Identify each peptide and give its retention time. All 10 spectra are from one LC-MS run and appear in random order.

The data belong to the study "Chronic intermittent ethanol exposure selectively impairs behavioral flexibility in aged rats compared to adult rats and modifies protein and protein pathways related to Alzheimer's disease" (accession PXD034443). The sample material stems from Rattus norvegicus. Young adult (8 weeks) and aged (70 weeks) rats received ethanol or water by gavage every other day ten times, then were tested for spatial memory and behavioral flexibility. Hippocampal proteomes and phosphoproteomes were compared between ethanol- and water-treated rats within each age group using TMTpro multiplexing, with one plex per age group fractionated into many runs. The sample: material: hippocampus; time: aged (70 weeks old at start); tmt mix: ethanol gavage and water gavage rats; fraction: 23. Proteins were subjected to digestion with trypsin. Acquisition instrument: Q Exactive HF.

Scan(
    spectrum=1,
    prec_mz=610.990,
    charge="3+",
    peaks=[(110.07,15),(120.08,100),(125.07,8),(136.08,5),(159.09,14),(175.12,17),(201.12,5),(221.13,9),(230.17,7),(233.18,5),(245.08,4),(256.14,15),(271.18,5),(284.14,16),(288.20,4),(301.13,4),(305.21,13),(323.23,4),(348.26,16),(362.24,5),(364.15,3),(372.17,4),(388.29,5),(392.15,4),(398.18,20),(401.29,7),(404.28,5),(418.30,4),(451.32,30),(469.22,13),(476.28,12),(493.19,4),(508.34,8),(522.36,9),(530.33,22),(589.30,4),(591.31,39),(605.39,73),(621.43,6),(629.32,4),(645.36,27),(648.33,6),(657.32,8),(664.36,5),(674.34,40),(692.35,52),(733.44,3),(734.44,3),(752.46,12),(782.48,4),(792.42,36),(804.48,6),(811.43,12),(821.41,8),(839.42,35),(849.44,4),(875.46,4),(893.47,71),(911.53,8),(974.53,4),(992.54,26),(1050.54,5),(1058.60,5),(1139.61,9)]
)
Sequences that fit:
* (+304.21)-GNDTFVTFDEILR (prob. 0.99)
Annotated peaks:
* 120.08 = imm F
* 175.12 = y1
* 201.12 = int. VT
* 245.08 = int. DE
* 271.18 = y2-NH3
* 288.20 = y2
* 305.21 = tag ion
* 362.24 = b1
* 364.15 = int. DTF
* 392.15 = int. FDE
* 401.29 = y3
* 476.28 = b2
* 493.19 = int. TFDE
* 530.33 = y4
* 591.31 = b3
* 645.36 = y5
* 664.36 = a4
* 674.34 = b4-H2O
* 692.35 = b4
* 792.42 = y6
* 811.43 = a5
* 821.41 = b5-H2O
* 839.42 = b5
* 875.46 = y7-H2O
* 893.47 = y7
* 974.53 = y8-H2O
* 992.54 = y8
* 1139.61 = y9
Eluted at 89.9 min

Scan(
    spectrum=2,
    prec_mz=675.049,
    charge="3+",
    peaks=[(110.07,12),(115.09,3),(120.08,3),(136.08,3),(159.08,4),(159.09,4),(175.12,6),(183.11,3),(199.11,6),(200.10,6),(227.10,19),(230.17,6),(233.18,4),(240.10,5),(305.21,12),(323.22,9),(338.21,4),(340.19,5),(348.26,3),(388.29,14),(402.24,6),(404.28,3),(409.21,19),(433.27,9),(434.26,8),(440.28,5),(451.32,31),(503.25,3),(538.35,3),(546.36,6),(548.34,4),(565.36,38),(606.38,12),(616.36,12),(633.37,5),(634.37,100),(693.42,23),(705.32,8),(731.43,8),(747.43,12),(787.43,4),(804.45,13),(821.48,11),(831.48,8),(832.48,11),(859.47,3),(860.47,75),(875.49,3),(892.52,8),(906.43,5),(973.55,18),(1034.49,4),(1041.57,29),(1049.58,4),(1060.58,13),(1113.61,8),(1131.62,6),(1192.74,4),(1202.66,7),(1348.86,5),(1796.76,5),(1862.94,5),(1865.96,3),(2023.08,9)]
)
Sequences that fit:
* (+304.21)-ESLPELSAAQQNK(+304.21) (prob. 0.99)
Annotated peaks:
* 159.08 = int. SA
* 199.11 = int. PE-CO
* 200.10 = int. AQ
* 227.10 = int. PE
* 305.21 = tag ion
* 340.19 = int. LPE
* 434.26 = b1
* 451.32 = y1
* 548.34 = y2-NH3
* 565.36 = y2
* 606.38 = a3
* 616.36 = b3-H2O
* 634.37 = b3
* 693.42 = y3
* 731.43 = b4
* 804.45 = y4-NH3
* 821.48 = y4
* 832.48 = a5
* 860.47 = b5
* 875.49 = y5-NH3
* 892.52 = y5
* 973.55 = b6
* 1060.58 = b7
* 1113.61 = b8-H2O
* 1131.62 = b8
* 1202.66 = b9
Eluted at 58.7 min

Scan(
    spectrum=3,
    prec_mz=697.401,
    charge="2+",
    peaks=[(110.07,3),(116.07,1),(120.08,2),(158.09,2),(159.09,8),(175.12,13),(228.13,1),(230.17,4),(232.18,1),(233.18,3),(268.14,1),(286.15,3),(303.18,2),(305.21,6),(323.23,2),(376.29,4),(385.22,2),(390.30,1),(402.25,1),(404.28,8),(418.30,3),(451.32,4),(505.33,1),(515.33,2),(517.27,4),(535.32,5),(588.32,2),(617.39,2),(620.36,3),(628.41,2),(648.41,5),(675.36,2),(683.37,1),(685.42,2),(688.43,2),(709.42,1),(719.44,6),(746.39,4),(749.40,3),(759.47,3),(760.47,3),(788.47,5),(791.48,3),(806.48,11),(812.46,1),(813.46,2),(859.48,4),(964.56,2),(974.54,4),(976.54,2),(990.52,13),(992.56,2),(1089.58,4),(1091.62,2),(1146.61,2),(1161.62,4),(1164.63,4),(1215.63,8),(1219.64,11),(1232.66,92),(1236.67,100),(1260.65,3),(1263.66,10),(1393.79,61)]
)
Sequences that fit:
* (+304.21)-VMLASWVQR (prob. 0.99)
Annotated peaks:
* 158.09 = y1-NH3
* 159.09 = imm W
* 175.12 = y1
* 286.15 = y2-NH3
* 303.18 = y2
* 305.21 = tag ion
* 376.29 = a1
* 385.22 = y3-NH3
* 402.25 = y3
* 404.28 = b1
* 535.32 = b2
* 588.32 = y4
* 648.41 = b3
* 675.36 = y5
* 719.44 = b4
* 746.39 = y6
* 788.47 = b5-H2O
* 806.48 = b5
* 859.48 = y7
* 964.56 = a6
* 974.54 = b6-H2O
* 990.52 = y8
* 992.56 = b6
* 1091.62 = b7
* 1393.79 = precursor
Eluted at 75.1 min

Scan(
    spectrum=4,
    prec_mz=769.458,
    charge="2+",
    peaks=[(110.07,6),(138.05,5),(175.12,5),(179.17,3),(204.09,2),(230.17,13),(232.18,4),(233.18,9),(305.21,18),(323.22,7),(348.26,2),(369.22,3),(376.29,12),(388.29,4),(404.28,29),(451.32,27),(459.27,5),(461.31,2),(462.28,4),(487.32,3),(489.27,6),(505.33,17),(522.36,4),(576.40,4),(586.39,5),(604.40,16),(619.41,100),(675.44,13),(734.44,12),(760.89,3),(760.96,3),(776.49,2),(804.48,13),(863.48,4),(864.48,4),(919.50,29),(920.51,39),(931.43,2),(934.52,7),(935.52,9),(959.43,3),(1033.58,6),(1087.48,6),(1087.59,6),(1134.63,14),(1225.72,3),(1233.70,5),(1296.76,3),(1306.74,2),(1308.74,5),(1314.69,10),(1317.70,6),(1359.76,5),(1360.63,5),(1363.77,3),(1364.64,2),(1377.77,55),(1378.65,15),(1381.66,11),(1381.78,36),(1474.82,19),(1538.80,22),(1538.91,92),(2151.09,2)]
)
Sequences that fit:
* (+304.21)-VTVAEDPAK(+304.21) (prob. 0.99)
Annotated peaks:
* 305.21 = tag ion
* 376.29 = a1
* 404.28 = b1
* 451.32 = y1
* 487.32 = b2-H2O
* 505.33 = b2
* 522.36 = y2
* 576.40 = a3
* 586.39 = b3-H2O
* 604.40 = b3
* 619.41 = y3
* 675.44 = b4
* 734.44 = y4
* 776.49 = a5
* 804.48 = b5
* 863.48 = y5
* 864.48 = y5 iso1
* 919.50 = b6
* 934.52 = y6
* 1033.58 = y7
* 1087.59 = b8
* 1134.63 = y8
Eluted at 47.5 min

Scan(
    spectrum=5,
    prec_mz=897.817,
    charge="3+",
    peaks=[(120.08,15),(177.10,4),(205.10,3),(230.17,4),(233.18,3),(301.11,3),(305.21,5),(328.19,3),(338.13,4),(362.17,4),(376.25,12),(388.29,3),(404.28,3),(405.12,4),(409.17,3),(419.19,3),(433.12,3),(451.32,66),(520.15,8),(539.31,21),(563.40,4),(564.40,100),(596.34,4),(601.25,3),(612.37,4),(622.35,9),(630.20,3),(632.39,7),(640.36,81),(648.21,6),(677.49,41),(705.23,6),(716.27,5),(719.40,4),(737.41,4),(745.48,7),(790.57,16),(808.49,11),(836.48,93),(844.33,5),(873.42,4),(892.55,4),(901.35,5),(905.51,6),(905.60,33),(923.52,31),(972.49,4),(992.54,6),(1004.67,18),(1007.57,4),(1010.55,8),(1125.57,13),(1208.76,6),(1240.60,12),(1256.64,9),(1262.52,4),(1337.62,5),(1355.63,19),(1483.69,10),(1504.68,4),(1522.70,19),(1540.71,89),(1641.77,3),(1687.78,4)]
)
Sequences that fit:
* (+304.21)-AYTPVSSDDDQGFVDLIIK(+304.21) (prob. 0.99)
Annotated peaks:
* 120.08 = imm F
* 177.10 = int. GF-CO
* 205.10 = int. GF
* 301.11 = int. DQG
* 305.21 = tag ion
* 328.19 = int. VDL
* 362.17 = int. YTP
* 376.25 = b1
* 405.12 = int. SSDD
* 419.19 = int. GFVD
* 433.12 = int. SDDD
* 451.32 = y1
* 539.31 = b2
* 564.40 = y2
* 601.25 = int. PVSSDD
* 612.37 = a3
* 622.35 = b3-H2O
* 640.36 = b3
* 677.49 = y3
* 719.40 = b4-H2O
* 737.41 = b4
* 790.57 = y4
* 808.49 = a5
* 836.48 = b5
* 905.51 = b6-H2O
* 905.60 = y5
* 923.52 = b6
* 992.54 = b7-H2O
* 1004.67 = y6
* 1010.55 = b7
* 1125.57 = b8
* 1208.76 = y8
* 1240.60 = b9
* 1337.62 = b10-H2O
* 1355.63 = b10
* 1483.69 = b11
* 1522.70 = b12-H2O
* 1540.71 = b12
* 1687.78 = b13
Eluted at 95.3 min

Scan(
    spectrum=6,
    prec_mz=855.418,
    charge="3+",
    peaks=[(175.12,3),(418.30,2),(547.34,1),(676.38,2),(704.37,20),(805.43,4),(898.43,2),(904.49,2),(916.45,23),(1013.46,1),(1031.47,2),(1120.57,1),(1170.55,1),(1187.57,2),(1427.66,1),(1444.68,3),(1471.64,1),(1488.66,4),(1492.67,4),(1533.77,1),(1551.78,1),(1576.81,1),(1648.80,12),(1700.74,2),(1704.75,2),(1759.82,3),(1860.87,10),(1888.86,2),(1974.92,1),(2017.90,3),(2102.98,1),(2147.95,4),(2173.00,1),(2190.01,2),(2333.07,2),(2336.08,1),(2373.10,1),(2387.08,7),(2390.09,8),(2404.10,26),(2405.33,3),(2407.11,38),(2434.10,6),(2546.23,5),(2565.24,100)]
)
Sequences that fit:
* (+304.21)-IEEEVSEQERDPDGGAGSLSR (prob. 0.99)
Annotated peaks:
* 175.12 = y1
* 418.30 = b1
* 547.34 = b2
* 676.38 = b3
* 704.37 = y8
* 805.43 = b4
* 898.43 = y10-H2O
* 904.49 = b5
* 916.45 = y10
* 1013.46 = y11-H2O
* 1031.47 = y11
* 1120.57 = b7
* 1170.55 = y12-NH3
* 1187.57 = y12
* 1427.66 = y14-NH3
* 1444.68 = y14
* 1533.77 = b10
* 1648.80 = b11
* 1759.82 = y17
* 1860.87 = b13
* 1888.86 = y18
* 1974.92 = b15
* 2017.90 = y19
* 2102.98 = b17
* 2173.00 = b18-NH3
* 2190.01 = b18
* 2373.10 = b20-NH3
Eluted at 46.2 min

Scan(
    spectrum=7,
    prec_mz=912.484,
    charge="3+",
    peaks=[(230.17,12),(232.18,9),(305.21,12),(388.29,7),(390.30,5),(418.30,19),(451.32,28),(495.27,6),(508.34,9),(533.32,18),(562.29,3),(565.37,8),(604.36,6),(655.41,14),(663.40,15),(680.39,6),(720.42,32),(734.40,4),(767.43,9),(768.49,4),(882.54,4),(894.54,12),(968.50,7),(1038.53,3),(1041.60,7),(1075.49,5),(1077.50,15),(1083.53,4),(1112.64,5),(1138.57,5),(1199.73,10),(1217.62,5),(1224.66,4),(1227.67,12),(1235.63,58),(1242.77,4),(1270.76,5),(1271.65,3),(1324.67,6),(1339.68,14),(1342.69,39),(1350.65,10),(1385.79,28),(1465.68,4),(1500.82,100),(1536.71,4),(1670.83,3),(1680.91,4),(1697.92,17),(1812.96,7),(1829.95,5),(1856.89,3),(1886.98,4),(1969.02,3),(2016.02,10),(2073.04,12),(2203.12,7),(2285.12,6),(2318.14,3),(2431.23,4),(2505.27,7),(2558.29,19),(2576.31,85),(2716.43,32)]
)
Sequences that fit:
* (+304.21)-LDAYK(+304.21)ADDPTMGEGPDK(+304.21) (prob. 0.99)
Annotated peaks:
* 305.21 = tag ion
* 390.30 = a1
* 418.30 = b1
* 451.32 = y1
* 533.32 = b2
* 604.36 = b3
* 663.40 = y3
* 720.42 = y4
* 734.40 = int. K(+304.21)ADD
* 767.43 = b4
* 1138.57 = y8
* 1199.73 = b5
* 1217.62 = y9-H2O
* 1235.63 = y9
* 1242.77 = a6
* 1270.76 = b6
* 1350.65 = y10
* 1385.79 = b7
* 1465.68 = y11
* 1500.82 = b8
* 1536.71 = y12
* 1680.91 = b10-H2O
* 1829.95 = b11
* 1886.98 = b12
* 1969.02 = y13
* 2016.02 = b13
* 2073.04 = b14
* 2203.12 = y15
* 2285.12 = b16
* 2318.14 = y16
Eluted at 59.1 min

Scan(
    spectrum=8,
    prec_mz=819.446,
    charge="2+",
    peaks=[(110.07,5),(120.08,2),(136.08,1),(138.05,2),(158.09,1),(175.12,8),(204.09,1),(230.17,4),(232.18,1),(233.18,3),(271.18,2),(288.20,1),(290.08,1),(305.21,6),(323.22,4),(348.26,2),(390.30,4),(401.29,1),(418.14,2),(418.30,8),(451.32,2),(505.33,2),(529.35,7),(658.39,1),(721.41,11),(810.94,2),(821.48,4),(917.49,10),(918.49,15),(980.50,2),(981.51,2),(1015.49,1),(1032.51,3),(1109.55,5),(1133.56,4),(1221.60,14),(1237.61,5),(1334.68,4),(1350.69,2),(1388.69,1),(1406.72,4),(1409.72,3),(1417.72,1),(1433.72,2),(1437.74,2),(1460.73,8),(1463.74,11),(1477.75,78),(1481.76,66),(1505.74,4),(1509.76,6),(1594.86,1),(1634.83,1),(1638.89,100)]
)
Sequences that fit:
* (+304.21)-LSTDVC(+57.02)EQILR (prob. 0.99)
Annotated peaks:
* 158.09 = y1-NH3
* 175.12 = y1
* 271.18 = y2-NH3
* 288.20 = y2
* 305.21 = tag ion
* 390.30 = a1
* 401.29 = y3
* 418.30 = b1
* 505.33 = b2
* 529.35 = y4
* 658.39 = y5
* 721.41 = b4
* 917.49 = y7
* 980.50 = b6
* 981.51 = b6 iso1
* 1015.49 = y8-NH3
* 1032.51 = y8
* 1109.55 = b7
* 1133.56 = y9
* 1237.61 = b8
* 1350.69 = b9
Eluted at 68.8 min

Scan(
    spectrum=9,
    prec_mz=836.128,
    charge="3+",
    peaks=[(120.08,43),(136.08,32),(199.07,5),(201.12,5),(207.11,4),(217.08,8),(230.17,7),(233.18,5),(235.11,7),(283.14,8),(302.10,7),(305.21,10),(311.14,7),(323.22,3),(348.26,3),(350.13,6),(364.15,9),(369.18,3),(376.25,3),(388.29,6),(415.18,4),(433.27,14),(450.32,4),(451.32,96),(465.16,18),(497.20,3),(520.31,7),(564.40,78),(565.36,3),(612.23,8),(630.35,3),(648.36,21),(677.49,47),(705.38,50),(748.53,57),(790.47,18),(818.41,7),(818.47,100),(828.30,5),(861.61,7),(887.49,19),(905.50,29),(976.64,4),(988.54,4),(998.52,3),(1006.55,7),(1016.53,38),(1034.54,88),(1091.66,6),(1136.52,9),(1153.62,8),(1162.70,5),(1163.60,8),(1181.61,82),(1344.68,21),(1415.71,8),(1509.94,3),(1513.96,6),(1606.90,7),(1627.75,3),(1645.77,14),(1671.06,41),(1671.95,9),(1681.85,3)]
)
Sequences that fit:
* (+304.21)-QSQGISEFYADDIALLK(+304.21) (prob. 0.99)
Annotated peaks:
* 120.08 = imm F
* 136.08 = imm Y
* 199.07 = int. SE-H2O
* 201.12 = int. IS
* 207.11 = int. YA-CO
* 217.08 = int. SE
* 235.11 = int. YA
* 283.14 = int. FY-CO
* 302.10 = int. ADD
* 305.21 = tag ion
* 311.14 = int. FY
* 350.13 = int. YAD
* 364.15 = int. SEF
* 415.18 = int. ADDI
* 433.27 = b1
* 451.32 = y1
* 465.16 = int. YADD
* 497.20 = int. FYAD
* 520.31 = b2
* 564.40 = y2
* 630.35 = b3-H2O
* 648.36 = b3
* 677.49 = y3
* 705.38 = b4
* 748.53 = y4
* 790.47 = a5
* 818.47 = b5
* 861.61 = y5
* 887.49 = b6-H2O
* 905.50 = b6
* 976.64 = y6
* 1006.55 = a7
* 1016.53 = b7-H2O
* 1034.54 = b7
* 1091.66 = y7
* 1153.62 = a8
* 1162.70 = y8
* 1163.60 = b8-H2O
* 1181.61 = b8
* 1344.68 = b9
* 1415.71 = b10
* 1627.75 = b12-H2O
* 1645.77 = b12
Eluted at 92.2 min

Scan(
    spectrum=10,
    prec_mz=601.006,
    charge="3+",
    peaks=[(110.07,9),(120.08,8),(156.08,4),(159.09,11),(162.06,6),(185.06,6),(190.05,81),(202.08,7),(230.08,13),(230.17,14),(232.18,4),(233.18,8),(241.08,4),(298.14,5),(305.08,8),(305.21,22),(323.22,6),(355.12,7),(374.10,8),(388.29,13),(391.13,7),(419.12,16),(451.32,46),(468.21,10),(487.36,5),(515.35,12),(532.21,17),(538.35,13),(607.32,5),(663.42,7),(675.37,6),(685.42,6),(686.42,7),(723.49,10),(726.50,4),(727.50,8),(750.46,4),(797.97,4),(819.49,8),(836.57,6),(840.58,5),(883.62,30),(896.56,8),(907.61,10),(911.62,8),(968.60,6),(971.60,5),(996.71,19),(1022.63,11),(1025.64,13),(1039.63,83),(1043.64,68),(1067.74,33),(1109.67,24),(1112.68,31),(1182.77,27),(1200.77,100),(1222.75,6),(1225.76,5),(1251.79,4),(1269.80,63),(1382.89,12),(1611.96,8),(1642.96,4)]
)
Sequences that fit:
* (+42.01)-M(+15.99)DNLSDALK(+304.21)K(+304.21) (prob. 0.99)
Annotated peaks:
* 162.06 = a1
* 190.05 = b1
* 241.08 = b2-CH4SO
* 305.08 = b2
* 305.21 = tag ion
* 355.12 = b3-CH4SO
* 391.13 = a3
* 419.12 = b3
* 451.32 = y1
* 468.21 = b4-CH4SO
* 532.21 = b4
* 797.97 = y9-NH3^2+
* 883.62 = y2
* 996.71 = y3
* 1067.74 = y4
* 1182.77 = y5
* 1251.79 = y6-H2O
* 1269.80 = y6
* 1382.89 = y7
* 1611.96 = y9
Eluted at 60.2 min